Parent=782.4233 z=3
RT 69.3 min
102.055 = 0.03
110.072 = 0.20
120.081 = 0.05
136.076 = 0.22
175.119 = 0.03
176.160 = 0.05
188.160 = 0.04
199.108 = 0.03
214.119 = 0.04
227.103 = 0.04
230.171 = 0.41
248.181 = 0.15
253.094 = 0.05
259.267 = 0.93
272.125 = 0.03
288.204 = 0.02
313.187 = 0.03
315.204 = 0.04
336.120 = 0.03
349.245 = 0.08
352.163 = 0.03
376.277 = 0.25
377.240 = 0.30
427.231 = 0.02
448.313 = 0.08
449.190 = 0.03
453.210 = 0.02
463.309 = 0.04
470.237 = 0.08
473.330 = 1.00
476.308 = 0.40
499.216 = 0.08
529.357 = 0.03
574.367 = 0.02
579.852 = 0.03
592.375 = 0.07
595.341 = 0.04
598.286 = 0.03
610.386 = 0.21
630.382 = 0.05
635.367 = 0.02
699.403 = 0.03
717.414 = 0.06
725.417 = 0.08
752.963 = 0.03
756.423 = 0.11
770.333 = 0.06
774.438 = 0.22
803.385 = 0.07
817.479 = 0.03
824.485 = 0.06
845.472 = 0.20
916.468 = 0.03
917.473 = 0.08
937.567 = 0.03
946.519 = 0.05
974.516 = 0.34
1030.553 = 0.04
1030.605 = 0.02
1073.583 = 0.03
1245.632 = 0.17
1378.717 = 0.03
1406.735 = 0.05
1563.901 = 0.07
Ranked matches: {"(+229.16)-FVPGSGAEVGDYLVDHPK(+229.16)": "99%"}
Mods: a TMT 6/10/11-plex tag on the N-terminus and a TMT 6/10/11-plex tag on K18 | Mass error: +0.5 ppm | Explained intensity: 69% | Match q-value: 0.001 | Protein match: 1-pyrroline-5-carboxylate dehydrogenase 2 (putC, P94391) | Location: 233-250 | Species: Bacillus subtilis | Observed mass: 2344.248 Da | Termini: one end was not made by the enzyme | Stretches of unproven order: P3-G4, G10-D11
Peak assignments:
- 473.33: y2
- 230.17: cleaved tag
- 476.31: b2
- 974.52: b8
- 377.24: b1
- 376.28: y1
- 774.44: b6
- 136.08: Imm-Y
- 610.39: y3
- 110.07: Imm-H
- 845.47: b7
- 1245.63: b11
- 756.42: b6-H2O
- 448.31: a2
- 499.22: int PGSGAE
- 349.25: a1
- 725.42: y4
- 592.38: y3-H2O
- 824.49: y5
- 717.41: b5
- 630.38: b4
- 253.09: int DH
- 120.08: Imm-F
- 946.52: a8
- 699.40: b5-H2O
- 272.13: int VGD
- 336.12: int GDY
- 1073.58: b9
- 102.06: Imm-E
- 817.48: a7
- 937.57: y6
- 352.16: int VDH

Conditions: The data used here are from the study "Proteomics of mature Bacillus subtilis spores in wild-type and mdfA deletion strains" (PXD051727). Source species: Bacillus subtilis PY79. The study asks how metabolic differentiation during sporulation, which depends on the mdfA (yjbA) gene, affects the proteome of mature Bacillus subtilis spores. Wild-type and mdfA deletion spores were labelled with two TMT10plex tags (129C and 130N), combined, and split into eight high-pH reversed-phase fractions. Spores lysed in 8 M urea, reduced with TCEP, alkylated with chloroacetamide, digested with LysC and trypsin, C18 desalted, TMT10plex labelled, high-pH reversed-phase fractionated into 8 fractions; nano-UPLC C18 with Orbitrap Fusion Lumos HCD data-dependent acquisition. Experimental condition: strain: PY79; material: mature spores; extract: high pH reversed-phase peptide fraction; fraction: 4. Proteolysis: trypsin.